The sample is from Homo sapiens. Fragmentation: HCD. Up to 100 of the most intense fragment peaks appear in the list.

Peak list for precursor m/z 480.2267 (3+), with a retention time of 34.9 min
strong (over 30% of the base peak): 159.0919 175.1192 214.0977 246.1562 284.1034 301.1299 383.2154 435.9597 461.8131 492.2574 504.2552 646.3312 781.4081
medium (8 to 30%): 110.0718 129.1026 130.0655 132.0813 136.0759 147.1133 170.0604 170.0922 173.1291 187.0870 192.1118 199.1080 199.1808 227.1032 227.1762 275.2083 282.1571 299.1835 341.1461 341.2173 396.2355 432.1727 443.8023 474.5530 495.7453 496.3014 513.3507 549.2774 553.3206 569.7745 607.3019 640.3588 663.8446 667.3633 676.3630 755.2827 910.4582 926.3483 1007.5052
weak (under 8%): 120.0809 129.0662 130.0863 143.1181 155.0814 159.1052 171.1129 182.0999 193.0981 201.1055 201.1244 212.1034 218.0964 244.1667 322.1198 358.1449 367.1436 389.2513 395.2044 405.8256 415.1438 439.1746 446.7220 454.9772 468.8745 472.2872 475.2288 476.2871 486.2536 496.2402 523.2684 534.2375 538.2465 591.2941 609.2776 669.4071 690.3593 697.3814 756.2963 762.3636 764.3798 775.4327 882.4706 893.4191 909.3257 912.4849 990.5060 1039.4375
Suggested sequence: WNMPENNGLHAR
ID confidence: 99%
Modifications: none
Elemental formula: C61H91N21O18S
Error: +0.8 ppm
Taxon: Homo sapiens
Order taken from the database: W1-N2
Identified fragments: 110.0718 [H immonium], 143.1181 [int GL-CO], 159.0919 [W immonium], 171.1129 [int GL], 175.1192 [y1], 192.1118 [y3^2], 199.1080 [int PE-CO], 227.1032 [int PE], 246.1562 [y2], 284.1034 [b2-NH3], 301.1299 [b2], 341.1461 [int PEN], 358.1449 [int MPE], 383.2154 [y3], 415.1438 [b3-NH3], 432.1727 [b3], 446.7220 [y8-H2O^2], 474.5530 [p-NH3^3], 495.7453 [y9-NH3^2], 496.3014 [y4], 504.2552 [y9^2], 553.3206 [y5], 569.7745 [y10^2], 667.3633 [y6], 755.2827 [b6-NH3], 764.3798 [y7-NH3], 781.4081 [y7], 893.4191 [y8-NH3], 910.4582 [y8], 926.3483 [b8-NH3], 1007.5052 [y9], 1039.4375 [b9-NH3]